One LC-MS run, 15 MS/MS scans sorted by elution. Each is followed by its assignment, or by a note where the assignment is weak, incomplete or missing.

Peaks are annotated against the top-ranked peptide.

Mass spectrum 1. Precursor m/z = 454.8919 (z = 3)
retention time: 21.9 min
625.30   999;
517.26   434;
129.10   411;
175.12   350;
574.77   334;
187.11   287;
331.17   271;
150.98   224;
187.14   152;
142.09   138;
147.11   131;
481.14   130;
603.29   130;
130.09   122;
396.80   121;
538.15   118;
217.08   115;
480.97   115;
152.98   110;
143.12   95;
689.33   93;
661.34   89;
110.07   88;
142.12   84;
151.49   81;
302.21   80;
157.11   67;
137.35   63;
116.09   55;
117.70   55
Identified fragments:
ion	m/z
y1-H2O	157.11
y1	175.12
a2	187.14
internal-TD	217.08
y5^2+	331.17
y8^2+	517.26
y9^2+	574.77
y10^2+	625.30
y5	661.34
Suggested sequence: ITDK[Carboxymethyl]ADTNRDR
How sure: 70%
Next best: something unlisted [30%]

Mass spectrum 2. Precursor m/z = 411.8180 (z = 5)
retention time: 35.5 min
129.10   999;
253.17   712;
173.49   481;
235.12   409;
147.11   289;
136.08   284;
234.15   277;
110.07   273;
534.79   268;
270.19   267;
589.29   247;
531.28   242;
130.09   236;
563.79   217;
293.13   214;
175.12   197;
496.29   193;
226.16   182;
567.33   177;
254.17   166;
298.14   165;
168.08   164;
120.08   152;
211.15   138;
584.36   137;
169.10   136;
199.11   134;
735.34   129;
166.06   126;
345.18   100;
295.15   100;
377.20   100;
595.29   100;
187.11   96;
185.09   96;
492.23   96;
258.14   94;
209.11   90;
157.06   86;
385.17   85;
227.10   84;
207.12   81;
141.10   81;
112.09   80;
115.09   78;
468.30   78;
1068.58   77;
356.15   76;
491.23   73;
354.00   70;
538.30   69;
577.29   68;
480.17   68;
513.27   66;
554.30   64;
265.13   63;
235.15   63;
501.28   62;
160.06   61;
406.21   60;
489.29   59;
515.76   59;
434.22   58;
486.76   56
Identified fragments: no ion series assigned
Suggested sequence: no peptide assigned

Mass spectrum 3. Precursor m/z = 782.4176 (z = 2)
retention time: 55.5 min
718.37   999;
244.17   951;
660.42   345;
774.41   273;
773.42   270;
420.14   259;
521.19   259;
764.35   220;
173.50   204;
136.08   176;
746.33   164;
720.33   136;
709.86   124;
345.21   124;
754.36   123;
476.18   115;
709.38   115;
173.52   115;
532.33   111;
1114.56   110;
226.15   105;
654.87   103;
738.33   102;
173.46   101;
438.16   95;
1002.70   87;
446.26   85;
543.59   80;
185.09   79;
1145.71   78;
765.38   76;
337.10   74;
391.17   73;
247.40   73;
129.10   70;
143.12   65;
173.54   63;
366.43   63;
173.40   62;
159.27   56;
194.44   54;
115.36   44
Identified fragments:
ion	m/z
y1-H2O	129.10
y2-H2O	226.15
y2	244.17
b3	391.17
b12^2+	709.38
b6	765.38
precursor-H2O^2+	773.42
Suggested sequence: [Formyl]-FSQKFVDRVANPK
How sure: 25%
Next best: FS[Formyl]QKFVDRVANPK [5%]; something unlisted [70%]
The doubt is over which residue is modified.

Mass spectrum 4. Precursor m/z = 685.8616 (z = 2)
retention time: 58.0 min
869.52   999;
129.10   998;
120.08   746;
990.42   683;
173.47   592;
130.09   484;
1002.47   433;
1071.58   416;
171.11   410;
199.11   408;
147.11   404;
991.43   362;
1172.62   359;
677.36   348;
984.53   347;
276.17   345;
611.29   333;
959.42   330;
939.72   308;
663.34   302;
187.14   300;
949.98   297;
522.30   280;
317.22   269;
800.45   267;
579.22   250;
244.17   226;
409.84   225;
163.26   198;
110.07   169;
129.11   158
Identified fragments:
ion	m/z
y1-H2O	129.10
y1-NH3	130.09
y1	147.11
a2	171.11
b2	199.11
y3	317.22
precursor-NH3^2+	677.36
y9	869.52
y11	1071.58
y12	1172.62
Suggested sequence: TPTSS[Formyl]PASSPLVAK
How sure: 35%
Next best: something unlisted [65%]

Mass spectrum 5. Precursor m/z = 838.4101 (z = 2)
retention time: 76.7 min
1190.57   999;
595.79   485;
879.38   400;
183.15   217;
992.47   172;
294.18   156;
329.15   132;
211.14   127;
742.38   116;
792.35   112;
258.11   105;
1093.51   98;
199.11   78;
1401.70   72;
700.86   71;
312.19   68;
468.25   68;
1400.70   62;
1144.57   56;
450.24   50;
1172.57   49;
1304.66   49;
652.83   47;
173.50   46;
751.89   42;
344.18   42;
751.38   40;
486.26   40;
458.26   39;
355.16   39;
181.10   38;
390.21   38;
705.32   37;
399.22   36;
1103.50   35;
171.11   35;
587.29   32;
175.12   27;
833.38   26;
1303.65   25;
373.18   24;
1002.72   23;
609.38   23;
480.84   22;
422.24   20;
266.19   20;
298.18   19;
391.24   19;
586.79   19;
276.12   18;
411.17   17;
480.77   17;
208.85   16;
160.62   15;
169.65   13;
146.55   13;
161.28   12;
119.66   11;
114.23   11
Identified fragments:
ion	m/z
internal-TP-CO	171.11
y1	175.12
internal-TP-H2O	181.10
internal-PL-CO	183.15
internal-TP	199.11
internal-PL	211.14
b3-H2O	258.11
b3	276.12
internal-TPL-H2O	294.18
internal-TPL	312.19
b4-H2O	355.16
b4	373.18
y3	390.21
internal-STPL	399.22
a5	458.26
b5-H2O	468.25
b5	486.26
y11-H2O^2+	586.79
y11^2+	595.79
y13^2+	700.86
y6	705.32
y14-H2O^2+	742.38
y14^2+	751.38
y7	792.35
y8	879.38
y9	992.47
y10	1093.51
y11-H2O	1172.57
y11	1190.57
y12	1303.65
y13	1400.70
y13 isotope	1401.70
Suggested sequence: SSTPLPTISSS[Formyl]AENTR
How sure: 80%
Next best: something unlisted [20%]

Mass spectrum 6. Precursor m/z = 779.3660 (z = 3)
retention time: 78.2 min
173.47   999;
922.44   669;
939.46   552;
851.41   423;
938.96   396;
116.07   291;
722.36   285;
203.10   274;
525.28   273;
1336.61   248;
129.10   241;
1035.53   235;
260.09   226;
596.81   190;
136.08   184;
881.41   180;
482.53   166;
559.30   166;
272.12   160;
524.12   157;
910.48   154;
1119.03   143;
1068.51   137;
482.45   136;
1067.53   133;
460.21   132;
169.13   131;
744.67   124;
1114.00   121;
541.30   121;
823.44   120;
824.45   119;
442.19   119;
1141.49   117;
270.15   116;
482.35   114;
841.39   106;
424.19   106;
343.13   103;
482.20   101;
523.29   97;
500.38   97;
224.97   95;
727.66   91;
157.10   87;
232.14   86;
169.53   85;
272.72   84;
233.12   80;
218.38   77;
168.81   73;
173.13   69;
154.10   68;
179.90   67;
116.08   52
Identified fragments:
ion	m/z
y1	116.07
a2	129.10
b2	157.10
y2	203.10
internal-GDS	260.09
b3	272.12
b5-H2O	442.19
b5	460.21
internal-PVSEK	541.30
y18-H2O^2+	881.41
y19^2+	938.96
y19^2+ isotope	939.46
y23^2+	1119.03
y14	1336.61
Suggested sequence: VGDSTPVSEKPVSAAVDANASESP, carrying a sodium ion in place of a proton (+21.982 Da) at an undetermined site
How sure: 40%
Next best: something unlisted [60%]

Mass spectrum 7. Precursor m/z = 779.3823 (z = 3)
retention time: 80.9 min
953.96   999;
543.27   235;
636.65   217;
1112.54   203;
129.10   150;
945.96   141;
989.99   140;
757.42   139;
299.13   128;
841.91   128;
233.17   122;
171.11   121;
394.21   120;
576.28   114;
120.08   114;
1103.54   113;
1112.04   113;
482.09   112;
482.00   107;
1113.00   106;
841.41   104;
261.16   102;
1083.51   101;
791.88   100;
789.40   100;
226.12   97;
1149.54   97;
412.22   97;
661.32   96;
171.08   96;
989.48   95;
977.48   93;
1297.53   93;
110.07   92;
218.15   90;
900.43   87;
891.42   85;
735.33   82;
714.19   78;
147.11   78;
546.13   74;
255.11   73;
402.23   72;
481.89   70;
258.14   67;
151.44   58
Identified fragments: no ion series assigned
Suggested sequence: no confident match

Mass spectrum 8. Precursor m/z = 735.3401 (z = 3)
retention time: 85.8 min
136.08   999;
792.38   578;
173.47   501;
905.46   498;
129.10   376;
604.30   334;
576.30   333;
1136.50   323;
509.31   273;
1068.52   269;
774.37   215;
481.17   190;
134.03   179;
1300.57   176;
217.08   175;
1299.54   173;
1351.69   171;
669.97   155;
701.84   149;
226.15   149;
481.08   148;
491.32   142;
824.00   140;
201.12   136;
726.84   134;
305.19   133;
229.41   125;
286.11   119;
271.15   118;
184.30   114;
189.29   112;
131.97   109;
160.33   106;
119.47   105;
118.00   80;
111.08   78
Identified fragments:
ion	m/z
y1-H2O	129.10
imm(Y)	136.08
b2	217.08
internal-PK	226.15
y3	305.19
y6	576.30
y8-H2O	774.37
y8	792.38
y9	905.46
y10	1068.52
b10	1136.50
y13	1351.69
Suggested sequence: DTC[Carboxymethyl]YSPKPSVYLS[Formyl]TPSSASK
How sure: 10%
Next best: DTC[Carboxymethyl]YSPKPSVYLSTPS[Formyl]SASK [10%]; DTC[Carboxymethyl]YSPKPSVYLSTPSS[Formyl]ASK [10%]; something unlisted [70%]
The doubt is over which residue is modified.

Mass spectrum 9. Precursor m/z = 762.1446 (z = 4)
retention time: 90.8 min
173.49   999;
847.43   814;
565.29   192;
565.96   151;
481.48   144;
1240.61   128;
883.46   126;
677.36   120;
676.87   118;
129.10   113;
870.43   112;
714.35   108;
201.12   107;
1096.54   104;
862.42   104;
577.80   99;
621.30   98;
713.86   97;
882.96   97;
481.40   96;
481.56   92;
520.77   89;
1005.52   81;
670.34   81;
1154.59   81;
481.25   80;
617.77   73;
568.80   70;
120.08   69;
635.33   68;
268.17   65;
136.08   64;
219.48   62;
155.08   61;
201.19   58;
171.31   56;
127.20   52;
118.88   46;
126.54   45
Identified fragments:
ion	m/z
y1-H2O	129.10
internal-PG	155.08
a2	201.12
b11^2+	520.77
y18^3+	565.29
b12-NH3^2+	568.80
y14^2+	670.34
b14^2+	676.87
y7	677.36
y15^2+	713.86
y18^2+	847.43
b9	870.43
y19^2+	882.96
y19^2+ isotope	883.46
y11	1096.54
y13	1240.61
Suggested sequence: VEGGVK[Carboxymethyl]GGQIGLQAPGLSVSGPQGHLESGSGK
How sure: 35%
Next best: something unlisted [65%]

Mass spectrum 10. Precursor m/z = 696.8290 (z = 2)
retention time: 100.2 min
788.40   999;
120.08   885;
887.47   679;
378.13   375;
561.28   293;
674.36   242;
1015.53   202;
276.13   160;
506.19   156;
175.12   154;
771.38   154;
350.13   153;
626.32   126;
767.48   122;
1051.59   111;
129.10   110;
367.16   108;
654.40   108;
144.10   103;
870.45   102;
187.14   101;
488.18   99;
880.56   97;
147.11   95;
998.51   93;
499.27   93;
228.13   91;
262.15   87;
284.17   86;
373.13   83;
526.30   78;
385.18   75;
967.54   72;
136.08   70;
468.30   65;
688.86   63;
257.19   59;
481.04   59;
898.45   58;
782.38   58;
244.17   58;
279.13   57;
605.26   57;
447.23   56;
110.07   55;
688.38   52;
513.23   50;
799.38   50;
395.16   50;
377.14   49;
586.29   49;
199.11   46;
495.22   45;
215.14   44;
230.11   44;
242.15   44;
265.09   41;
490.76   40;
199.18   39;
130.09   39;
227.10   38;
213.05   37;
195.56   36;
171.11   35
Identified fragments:
ion	m/z
imm(F)	120.08
y1	175.12
b2-H2O	213.05
internal-QV	228.13
y2	262.15
internal-FQ	276.13
a3	350.13
b3	378.13
y4	447.23
b4-H2O	488.18
y9-H2O^2+	499.27
b4	506.19
y5	561.28
b5	605.26
y6	674.36
y7-NH3	771.38
y7	788.40
y8-NH3	870.45
y8	887.47
y9-NH3	998.51
y9	1015.53
Suggested sequence: [Formyl]-SDFQVNLNNASR
How sure: 85%
Next best: something unlisted [15%]

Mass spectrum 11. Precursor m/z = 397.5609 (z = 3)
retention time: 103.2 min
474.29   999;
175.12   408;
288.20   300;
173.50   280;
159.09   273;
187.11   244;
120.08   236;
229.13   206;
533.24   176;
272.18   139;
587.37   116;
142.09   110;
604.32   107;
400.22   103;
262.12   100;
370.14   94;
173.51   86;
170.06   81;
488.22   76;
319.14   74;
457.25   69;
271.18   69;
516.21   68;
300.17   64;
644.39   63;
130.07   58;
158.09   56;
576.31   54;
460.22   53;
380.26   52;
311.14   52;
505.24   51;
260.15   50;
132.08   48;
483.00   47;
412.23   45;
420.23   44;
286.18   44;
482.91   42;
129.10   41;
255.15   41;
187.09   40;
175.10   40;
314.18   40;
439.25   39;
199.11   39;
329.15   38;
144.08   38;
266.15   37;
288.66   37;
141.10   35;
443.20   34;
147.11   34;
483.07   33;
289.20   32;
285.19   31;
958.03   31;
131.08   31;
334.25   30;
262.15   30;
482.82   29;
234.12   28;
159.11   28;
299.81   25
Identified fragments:
ion	m/z
imm(F)	120.08
y1-NH3	158.09
imm(W)	159.09
y1	175.12
y3-NH3^2+	229.13
internal-NF-CO	234.12
internal-NF	262.12
y2-NH3	271.18
internal-IW-CO	272.18
b2	286.18
y2	288.20
internal-IW	300.17
y5-NH3^2+	314.18
internal-NFG	319.14
b3	400.22
y3-NH3	457.25
y3	474.29
internal-K[Carboxymethyl]NFG	505.24
a5	576.31
y4	587.37
b5	604.32
y5	644.39
Suggested sequence: VK[Carboxymethyl]NFGIWLR
How sure: 75%
Next best: something unlisted [25%]

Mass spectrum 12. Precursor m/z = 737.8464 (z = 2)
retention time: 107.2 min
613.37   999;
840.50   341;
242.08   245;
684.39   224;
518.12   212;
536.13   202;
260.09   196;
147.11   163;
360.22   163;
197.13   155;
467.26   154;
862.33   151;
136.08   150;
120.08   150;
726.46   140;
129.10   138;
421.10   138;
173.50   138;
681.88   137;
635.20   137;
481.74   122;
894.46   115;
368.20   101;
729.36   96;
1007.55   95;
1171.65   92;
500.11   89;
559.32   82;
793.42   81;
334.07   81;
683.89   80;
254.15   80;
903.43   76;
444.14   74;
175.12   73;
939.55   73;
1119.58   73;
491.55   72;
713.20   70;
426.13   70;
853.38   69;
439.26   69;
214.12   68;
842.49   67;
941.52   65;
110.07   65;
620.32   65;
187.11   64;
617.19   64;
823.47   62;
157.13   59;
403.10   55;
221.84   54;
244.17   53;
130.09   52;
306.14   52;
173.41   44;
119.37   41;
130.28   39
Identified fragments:
ion	m/z
y1-H2O	129.10
y1-NH3	130.09
y1	147.11
internal-VN	214.12
b3-H2O	242.08
internal-PGV	254.15
b3	260.09
internal-GC[Carboxymethyl]D	334.07
y3	360.22
internal-PGVN	368.20
b4-H2O	403.10
b4	421.10
internal-PGVNV	467.26
b5-H2O	518.12
b5	536.13
y6	613.37
b6-H2O	617.19
b6	635.20
y7	726.46
y8-NH3	823.47
y8	840.50
b8	862.33
y9	939.55
Suggested sequence: [Formyl]-SSGC[Carboxymethyl]DVNLPGVNVK
How sure: 80%
Next best: something unlisted [20%]

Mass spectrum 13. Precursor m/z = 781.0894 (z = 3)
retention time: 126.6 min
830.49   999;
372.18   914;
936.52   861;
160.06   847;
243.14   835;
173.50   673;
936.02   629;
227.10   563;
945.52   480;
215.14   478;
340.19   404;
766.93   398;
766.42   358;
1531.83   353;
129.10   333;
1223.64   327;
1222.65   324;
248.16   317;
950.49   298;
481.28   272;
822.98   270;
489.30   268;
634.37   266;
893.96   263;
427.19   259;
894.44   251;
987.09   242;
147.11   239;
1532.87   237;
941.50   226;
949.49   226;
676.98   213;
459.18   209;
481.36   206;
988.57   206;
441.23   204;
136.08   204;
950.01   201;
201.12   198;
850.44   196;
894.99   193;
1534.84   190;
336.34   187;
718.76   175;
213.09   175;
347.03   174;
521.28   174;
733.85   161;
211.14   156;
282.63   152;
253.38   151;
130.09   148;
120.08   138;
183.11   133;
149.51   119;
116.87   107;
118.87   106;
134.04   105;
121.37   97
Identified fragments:
ion	m/z
y1-H2O	129.10
y1-NH3	130.09
imm(Y)	136.08
y1	147.11
a2	215.14
b2	243.14
internal-PEL	340.19
b3	372.18
y13^2+	766.42
y14^2+	822.98
y16^2+	936.02
y16^2+ isotope	936.52
y10	1222.65
y10 isotope	1223.64
y13	1531.83
Suggested sequence: IEEVPELPLVVEDKVEGYK[Formyl]K
How sure: 20%
Next best: IEEVPELPLVVEDK[Formyl]VEGYKK [20%]; something unlisted [60%]
The doubt is over which residue is modified.

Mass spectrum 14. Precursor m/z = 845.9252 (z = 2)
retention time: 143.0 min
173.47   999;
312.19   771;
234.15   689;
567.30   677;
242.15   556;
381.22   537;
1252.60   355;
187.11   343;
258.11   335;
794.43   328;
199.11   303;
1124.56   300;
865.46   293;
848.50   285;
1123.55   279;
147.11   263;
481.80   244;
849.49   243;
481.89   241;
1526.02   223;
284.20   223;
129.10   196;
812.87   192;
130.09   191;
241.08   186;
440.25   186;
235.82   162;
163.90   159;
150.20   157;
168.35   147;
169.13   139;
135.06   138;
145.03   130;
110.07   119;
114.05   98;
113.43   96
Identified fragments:
ion	m/z
y1-H2O	129.10
y1-NH3	130.09
y1	147.11
b2	199.11
y2	234.15
internal-LQ	242.15
internal-QE	258.11
a3	284.20
b3	312.19
y3	381.22
b4	440.25
y4	567.30
y6	794.43
y7	865.46
b10	1124.56
Suggested sequence: [Formyl]-AVLQEEQANLWFSK
How sure: 90%

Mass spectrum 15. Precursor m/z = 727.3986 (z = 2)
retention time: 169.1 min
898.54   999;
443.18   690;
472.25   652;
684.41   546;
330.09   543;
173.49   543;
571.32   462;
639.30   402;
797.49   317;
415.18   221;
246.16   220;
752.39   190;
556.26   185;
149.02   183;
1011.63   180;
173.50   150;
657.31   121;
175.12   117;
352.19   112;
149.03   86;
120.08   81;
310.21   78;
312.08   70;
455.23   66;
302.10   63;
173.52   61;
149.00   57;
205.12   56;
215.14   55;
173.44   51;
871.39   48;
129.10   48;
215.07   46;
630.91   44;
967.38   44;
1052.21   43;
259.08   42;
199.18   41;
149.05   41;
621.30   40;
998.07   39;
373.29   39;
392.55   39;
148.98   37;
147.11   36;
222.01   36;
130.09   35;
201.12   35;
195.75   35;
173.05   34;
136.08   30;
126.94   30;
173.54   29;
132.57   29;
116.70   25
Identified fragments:
ion	m/z
y1	175.12
b2	215.07
internal-IT	215.14
y2	246.16
a3	302.10
internal-LVP	310.21
b3-H2O	312.08
b3	330.09
a4	415.18
b4	443.18
y4-NH3	455.23
y4	472.25
b5	556.26
y5	571.32
b6-H2O	639.30
b6	657.31
y6	684.41
b7-H2O	752.39
y7	797.49
y8	898.54
y9	1011.63
Suggested sequence: [Formyl]-EGDLITLLVPEAR
How sure: 90%

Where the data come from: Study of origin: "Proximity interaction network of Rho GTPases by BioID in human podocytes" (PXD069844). Taxon: Homo sapiens. Recorded for this sample: material: immortalized podocytes, streptavidin pulldown; treatment: BioID bait Cdc42; genotype: wild type. The protein sample was treated with trypsin for digestion. The experiment used Orbitrap Fusion as its mass spectrometer.